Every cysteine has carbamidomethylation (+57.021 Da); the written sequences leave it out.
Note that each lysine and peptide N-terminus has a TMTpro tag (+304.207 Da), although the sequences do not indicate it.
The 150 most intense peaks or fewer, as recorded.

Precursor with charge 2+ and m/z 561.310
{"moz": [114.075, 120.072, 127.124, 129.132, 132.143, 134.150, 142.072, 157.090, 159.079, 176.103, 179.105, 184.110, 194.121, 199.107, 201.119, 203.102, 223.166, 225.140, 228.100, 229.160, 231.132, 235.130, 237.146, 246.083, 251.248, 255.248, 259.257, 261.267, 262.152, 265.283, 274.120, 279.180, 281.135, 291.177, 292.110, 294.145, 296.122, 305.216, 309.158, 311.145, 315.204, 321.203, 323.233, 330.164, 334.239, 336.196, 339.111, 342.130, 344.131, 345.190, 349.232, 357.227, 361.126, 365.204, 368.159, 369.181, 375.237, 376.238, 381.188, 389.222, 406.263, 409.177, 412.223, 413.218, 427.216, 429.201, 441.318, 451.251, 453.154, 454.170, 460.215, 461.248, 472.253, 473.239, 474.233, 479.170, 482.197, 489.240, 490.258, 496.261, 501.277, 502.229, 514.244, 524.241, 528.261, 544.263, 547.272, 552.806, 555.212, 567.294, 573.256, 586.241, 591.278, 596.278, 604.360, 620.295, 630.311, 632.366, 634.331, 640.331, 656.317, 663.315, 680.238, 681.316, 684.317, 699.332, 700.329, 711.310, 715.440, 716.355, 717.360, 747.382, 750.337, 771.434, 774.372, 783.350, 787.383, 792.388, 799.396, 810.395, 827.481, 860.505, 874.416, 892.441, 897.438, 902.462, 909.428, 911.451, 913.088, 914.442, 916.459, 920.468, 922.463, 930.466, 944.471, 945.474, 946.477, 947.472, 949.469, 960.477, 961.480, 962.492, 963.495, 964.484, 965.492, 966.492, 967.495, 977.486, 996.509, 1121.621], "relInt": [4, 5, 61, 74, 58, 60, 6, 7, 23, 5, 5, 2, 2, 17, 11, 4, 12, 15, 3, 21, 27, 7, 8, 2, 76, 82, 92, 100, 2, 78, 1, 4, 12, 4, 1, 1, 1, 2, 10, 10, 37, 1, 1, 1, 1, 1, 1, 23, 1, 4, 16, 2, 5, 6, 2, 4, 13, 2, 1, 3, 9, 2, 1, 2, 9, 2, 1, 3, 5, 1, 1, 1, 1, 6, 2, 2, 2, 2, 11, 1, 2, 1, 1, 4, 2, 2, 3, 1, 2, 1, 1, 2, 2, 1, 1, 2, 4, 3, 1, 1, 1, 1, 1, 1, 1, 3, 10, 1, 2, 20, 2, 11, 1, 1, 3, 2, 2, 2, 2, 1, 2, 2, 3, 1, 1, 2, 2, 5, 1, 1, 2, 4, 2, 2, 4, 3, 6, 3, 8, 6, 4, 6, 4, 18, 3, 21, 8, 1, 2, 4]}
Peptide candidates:
1. TPEDLSR, 90%
Backbone bonds with an ion: 4 of 6
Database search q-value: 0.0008
Precursor neutral mass: 1120.605 Da
Order not fixed by the main ion series: P2-E3, S6-R7
Peak labels: 262.152 -> y2, 375.237 -> y3, 490.258 -> y4, 716.355 -> y6, 406.263 -> b1, 632.366 -> b3, 747.382 -> b4, 357.227 -> y3-H2O, 472.253 -> y4-H2O, 473.239 -> y4-NH3, 699.332 -> y6-NH3, 604.360 -> a3, 552.806 -> p-NH3^2, 1121.621 -> p, 305.216 -> cleaved tag, 127.124 -> reporter, 129.132 -> reporter, 132.143 -> reporter, 134.150 -> reporter, 376.238 -> y3+i, 717.360 -> y6+i

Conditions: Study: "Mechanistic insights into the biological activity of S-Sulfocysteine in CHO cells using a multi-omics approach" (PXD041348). Sample organism: Cricetulus griseus. The sample: run type: fraction series; strain: CHO-K1 GS; material: cells; extract: tryptic peptides, high pH reversed-phase fraction; fraction: fraction 1. Proteins were proteolysed with trypsin. The spectra were recorded on timsTOF Pro.